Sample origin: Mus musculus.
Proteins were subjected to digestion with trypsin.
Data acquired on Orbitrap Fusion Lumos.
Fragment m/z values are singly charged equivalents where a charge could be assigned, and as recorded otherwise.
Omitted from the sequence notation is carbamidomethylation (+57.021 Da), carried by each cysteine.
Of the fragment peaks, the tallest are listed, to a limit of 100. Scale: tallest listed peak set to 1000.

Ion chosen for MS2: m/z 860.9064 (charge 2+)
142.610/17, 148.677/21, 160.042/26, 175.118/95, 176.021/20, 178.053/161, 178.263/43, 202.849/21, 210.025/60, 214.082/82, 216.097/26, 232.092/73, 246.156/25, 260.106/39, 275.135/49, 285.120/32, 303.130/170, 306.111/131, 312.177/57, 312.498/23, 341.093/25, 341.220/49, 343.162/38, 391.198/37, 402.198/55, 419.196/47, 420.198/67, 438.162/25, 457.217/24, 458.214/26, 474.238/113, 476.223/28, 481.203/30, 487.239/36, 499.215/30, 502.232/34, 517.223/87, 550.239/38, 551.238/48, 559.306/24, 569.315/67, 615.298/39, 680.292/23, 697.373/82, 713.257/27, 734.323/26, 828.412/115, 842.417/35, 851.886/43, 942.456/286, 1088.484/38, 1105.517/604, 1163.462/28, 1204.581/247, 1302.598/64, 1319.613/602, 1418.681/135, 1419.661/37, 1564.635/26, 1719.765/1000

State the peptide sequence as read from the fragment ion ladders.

The precursor m/z of 860.9064 at charge 2+ translates to a neutral mass of 1719.798 Da.

y series, reading in from the C-terminus, initial value water plus a proton (19.018):
y1 175.118: +156.100 = R
y2 312.177: +137.059 = H
y? 569.315: +257.138 = a gap consistent with E + K, or R + T
y? 697.373: +128.058 = Q
y? 828.412: +131.039 = M
y? 942.456: +114.044 = N
y? 1105.517: +163.061 = Y
y? 1204.581: +99.064 = V
y? 1319.613: +115.032 = D
y? 1418.681: +99.068 = V
What is left from the last y ion to MH+: 302.12 = an unread stretch

From a start of one proton (1.007), the b ions read from the N-terminal end:
b? 232.092: +231.085 = a gap consistent with A + C(+57.02)
b? 303.130: +71.038 = A
b? 402.198: +99.068 = V
b? 517.223: +115.025 = D

The steps fix <231.085>AVDVYNMQ<257.138>HR, where a mass stands for residues that they leave open.

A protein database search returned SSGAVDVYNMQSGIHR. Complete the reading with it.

SSG weighs 231.086, for the gap of 231.085.
SGI weighs 257.138, for the gap of 257.138.
Total: 1719.800 Da calculated, 1719.798 Da from the precursor.

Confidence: confident, 99%
Labelled peaks: 175.118 y1, 214.082 b3-H2O, 216.097 int(QS), 232.092 b3, 260.106 int(MQ), 275.135 a4, 285.120 b4-H2O, 303.130 b4, 312.177 y2, 343.162 int(GAVD), 402.198 b5, 499.215 b6-H2O, 517.223 b6, 569.315 y5, 697.373 y6, 828.412 y7, 942.456 y8, 1088.484 y9-NH3, 1105.517 y9, 1204.581 y10, 1302.598 y11-NH3, 1319.613 y11, 1418.681 y12